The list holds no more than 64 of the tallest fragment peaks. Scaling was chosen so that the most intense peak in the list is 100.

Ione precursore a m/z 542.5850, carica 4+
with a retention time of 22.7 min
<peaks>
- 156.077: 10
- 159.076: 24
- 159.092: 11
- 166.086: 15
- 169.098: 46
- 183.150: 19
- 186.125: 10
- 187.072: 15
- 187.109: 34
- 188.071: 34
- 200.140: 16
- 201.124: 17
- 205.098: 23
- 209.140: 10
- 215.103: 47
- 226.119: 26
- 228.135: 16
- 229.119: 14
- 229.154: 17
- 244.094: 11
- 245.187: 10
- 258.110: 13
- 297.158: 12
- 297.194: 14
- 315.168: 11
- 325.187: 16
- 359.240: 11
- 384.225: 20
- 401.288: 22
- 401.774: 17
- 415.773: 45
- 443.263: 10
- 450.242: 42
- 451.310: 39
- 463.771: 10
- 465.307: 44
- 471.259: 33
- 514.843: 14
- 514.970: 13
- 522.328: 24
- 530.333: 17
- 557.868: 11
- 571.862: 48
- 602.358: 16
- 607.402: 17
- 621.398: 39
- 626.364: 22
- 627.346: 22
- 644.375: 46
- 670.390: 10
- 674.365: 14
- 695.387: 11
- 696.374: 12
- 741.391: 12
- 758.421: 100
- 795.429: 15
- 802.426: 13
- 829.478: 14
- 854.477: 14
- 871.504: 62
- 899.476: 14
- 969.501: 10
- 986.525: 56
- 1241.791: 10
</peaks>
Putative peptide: RVKVPIHVVGGVPAGVKEGGVL - good, 90%
Mods: none | Formula: C99H171N29O25 | Theoretical neutral mass: 2166.3001 Da | Share of listed intensity explained: 17% | Backbone bonds with an ion: 7 of 21 | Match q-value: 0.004 | Taxon: Nitrospira moscoviensis | Order not fixed by the main ion series: R1-H7, A14-V16, K17-L22
Peak labels: y6 (602.358) | y9 (829.478) | y10^2 (463.771) | b7^2 (415.773) | b8^2 (465.307) | b9^2 (514.843) | b11^2 (571.862) | b12 (1241.791) | b12^2 (621.398)

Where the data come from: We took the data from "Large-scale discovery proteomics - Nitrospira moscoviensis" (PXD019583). The sample derives from Nitrospira moscoviensis. Sample details: strain: M-1; genome: NZ_CP011801.1; material: cells; medium: NOB mineral salts medium with nitrite; setting: membrane bioreactor, steady state; extract: membrane protein fraction (DDM solubilised). The peptides result from digestion with chymotrypsin. For these measurements the instrument was Q Exactive.